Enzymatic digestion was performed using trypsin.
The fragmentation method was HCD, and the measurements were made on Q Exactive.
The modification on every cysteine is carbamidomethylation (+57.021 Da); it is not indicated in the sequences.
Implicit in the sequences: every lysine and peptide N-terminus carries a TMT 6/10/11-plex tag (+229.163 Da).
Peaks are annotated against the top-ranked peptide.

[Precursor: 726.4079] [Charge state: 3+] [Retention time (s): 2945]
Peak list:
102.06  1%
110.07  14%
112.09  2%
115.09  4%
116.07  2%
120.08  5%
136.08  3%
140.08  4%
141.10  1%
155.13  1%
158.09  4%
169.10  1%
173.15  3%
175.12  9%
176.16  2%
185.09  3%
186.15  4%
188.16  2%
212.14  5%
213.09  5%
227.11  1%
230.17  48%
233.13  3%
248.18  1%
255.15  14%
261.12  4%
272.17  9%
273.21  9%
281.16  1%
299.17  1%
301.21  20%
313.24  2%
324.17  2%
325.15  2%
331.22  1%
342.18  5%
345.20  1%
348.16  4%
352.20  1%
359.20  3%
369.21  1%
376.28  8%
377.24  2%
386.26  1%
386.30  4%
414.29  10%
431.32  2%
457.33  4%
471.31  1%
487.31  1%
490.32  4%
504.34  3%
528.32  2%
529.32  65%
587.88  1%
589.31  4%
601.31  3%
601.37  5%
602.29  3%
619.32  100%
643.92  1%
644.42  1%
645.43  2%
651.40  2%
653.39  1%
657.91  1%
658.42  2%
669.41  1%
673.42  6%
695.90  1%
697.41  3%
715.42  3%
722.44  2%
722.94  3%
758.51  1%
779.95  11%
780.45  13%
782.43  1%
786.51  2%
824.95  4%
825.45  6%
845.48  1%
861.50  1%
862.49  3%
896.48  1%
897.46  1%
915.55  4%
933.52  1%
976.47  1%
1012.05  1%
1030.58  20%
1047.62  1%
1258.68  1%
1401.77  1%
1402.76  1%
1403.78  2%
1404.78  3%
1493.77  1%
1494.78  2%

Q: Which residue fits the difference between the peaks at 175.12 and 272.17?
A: A difference of 97.05 is observed; it matches proline (P), residue mass 97.05.

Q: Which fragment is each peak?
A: y1 +R (175.12) | y2 +P (272.17) | y3 +S (359.20) | y5 +PY (619.32) | y8 +IED (976.47) | y12(2+) (824.95) | b1 +A (301.21) | b2 +L (414.29) | b3 +D (529.32) | b5 +PA (697.41) | b7(2+) +FK (601.37) | b8(2+) +I (657.91) | b9(2+) +E (722.44) | b10(2+) +D (779.95) | y1-NH3 (158.09) | y2-NH3 (255.15) | y3-NH3 (342.18) | y5-H2O (601.31) | y5-NH3 (602.29) | a1 (273.21) | a2 (386.30) | a5 (669.41) | internal PA-CO (141.10) | internal PA (169.10) | internal SP (185.09) | internal DP (213.09) | internal PY-CO (233.13) | internal PY (261.12) | internal PYS (348.16) | internal PAFK (673.42) | internal KIED (715.42) | internal PAFKI (786.51) | internal PAFKIE (915.55) | imm E (102.06) | imm R-NH3 (112.09) | imm F (120.08) | imm Y (136.08) | whole tag (230.17) | b8(2+) isotope (658.42) | b9(2+) isotope (722.94) | b10(2+) isotope (780.45) | y12(2+) isotope (825.45)

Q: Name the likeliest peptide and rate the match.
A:
- ALDPAFKIEDPYSPR [99%]

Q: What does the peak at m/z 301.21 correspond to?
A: The ion b1 accounts for m/z 301.21: the first residue (A), charge 1+.

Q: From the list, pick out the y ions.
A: y1, y2, y3, y5, y8 and y12.

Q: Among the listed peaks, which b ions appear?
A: b1, b2, b3, b5, b7, b8, b9 and b10.

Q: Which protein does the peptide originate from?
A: Laminin subunit beta-1 (Lamb1, P02469), residues 209 to 223.